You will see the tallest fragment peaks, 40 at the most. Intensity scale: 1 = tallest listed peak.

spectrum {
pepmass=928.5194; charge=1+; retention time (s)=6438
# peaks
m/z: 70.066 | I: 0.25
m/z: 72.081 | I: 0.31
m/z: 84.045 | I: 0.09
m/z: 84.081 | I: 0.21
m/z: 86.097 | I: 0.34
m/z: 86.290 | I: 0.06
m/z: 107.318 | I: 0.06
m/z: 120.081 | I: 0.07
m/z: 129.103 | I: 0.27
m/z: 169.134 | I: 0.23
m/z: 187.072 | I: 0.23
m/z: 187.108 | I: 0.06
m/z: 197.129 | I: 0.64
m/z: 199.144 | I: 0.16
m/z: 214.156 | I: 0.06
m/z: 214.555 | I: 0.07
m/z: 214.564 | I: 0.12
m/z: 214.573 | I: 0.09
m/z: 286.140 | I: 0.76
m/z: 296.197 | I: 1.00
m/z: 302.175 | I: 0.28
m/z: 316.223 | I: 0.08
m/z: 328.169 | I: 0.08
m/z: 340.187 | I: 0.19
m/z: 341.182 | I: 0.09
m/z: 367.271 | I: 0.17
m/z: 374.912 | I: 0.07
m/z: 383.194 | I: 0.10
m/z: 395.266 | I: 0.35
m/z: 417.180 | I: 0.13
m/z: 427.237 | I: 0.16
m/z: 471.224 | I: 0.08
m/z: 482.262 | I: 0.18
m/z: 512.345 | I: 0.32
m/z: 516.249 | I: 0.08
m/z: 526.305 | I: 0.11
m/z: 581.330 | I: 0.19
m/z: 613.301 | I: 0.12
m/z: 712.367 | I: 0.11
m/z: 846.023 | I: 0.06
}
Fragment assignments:
316.223	y_3
512.345	y_5
187.072	b_2
286.140	b_3
417.180	b_4
613.301	b_6
712.367	b_7
199.144	y_2-H2O
296.197	internal-PVV
328.169	internal-VMP
395.266	internal-PVVV
427.237	internal-VMPV
70.066	imm P
72.081	imm V
84.045	imm E-H2O
Call: GEVMPVVVV
Posterior probability: 0.98
Not ruled out: none in contention
Elemental formula: C42H73N9O12S
Precursor error: +2.4 ppm
Bond coverage: 5 of 8
Organism: Homo sapiens
Order not shown by the fragments: G1-E2, P5-V6

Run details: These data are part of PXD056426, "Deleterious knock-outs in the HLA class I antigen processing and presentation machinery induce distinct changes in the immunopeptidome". The sample under study is from Homo sapiens. Conditions of this sample: strain: HAP1; material: cultured cells; extract: HLA class I immunopeptides (W6/32 immunoprecipitation). Prep note: protease digestion skipped. These are HCD spectra acquired on Q Exactive HF.